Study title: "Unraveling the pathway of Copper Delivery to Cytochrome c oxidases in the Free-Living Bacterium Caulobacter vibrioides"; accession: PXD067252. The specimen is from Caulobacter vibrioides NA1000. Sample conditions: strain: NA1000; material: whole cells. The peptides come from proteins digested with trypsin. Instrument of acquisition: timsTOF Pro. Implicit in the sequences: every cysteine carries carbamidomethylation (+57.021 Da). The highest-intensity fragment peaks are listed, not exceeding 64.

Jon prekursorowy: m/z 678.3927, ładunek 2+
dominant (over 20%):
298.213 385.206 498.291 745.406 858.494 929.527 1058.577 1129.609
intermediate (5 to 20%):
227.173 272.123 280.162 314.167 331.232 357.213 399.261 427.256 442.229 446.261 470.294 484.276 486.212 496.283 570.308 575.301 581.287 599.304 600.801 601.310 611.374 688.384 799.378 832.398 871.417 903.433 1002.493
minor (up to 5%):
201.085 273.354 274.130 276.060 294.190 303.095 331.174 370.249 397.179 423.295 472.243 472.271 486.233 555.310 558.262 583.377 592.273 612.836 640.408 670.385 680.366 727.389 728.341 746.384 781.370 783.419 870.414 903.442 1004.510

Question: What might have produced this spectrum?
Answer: LIAEAIGLEDAIK (prob. 99%)

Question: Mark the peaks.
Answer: 331.23 [y(3)], 446.26 [y(4)], 575.30 [y(5)], 688.38 [y(6)], 745.41 [y(7)], 858.49 [y(8)], 929.53 [y(9)], 1058.58 [y(10)], 1129.61 [y(11)], 227.17 [b(2)], 298.21 [b(3)], 427.26 [b(4)], 498.29 [b(5)], 611.37 [b(6)], 670.39 [y(6)-H2O], 727.39 [y(7)-H2O], 612.84 [y(12)-H2O²⁺], 399.26 [a(4)], 470.29 [a(5)], 583.38 [a(6)], 201.09 [internal AE], 272.12 [internal AEA], 385.21 [internal IAEA]

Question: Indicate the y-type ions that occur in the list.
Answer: y3, y4, y5, y6, y7, y8, y9, y10 and y11.